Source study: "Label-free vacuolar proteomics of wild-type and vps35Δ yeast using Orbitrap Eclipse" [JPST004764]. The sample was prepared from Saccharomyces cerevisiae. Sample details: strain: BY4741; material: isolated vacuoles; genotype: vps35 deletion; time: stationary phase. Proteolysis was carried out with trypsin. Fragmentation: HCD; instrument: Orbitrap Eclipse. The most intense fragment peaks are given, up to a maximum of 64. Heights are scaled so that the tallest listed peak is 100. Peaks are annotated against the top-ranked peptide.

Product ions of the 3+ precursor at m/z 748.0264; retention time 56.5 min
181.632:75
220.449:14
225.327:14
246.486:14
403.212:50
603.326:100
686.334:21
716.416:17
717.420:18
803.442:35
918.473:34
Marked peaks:
- 403.212: y3
- 603.326: y5
- 686.334: b6
- 716.416: y6
- 803.442: y7
- 918.473: y8
Suggested sequence: KEEVAEFFGTDADSISLPMR
ID confidence: probable
Other candidates: nothing close
Mods: none
Chemical formula: C98H152N24O34S
Error: -2.2 ppm
Explained intensity: 66%
Cleavages seen: 6 of 19
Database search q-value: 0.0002
From protein: Single-stranded nucleic acid-binding protein (SBP1, P10080)
Protein's organism: Saccharomyces cerevisiae
Precursor neutral mass: 2241.057 Da
Specificity: one end was not made by the enzyme
Stretches of unproven order: K1-E6, F7-A12, S16-L17, P18-R20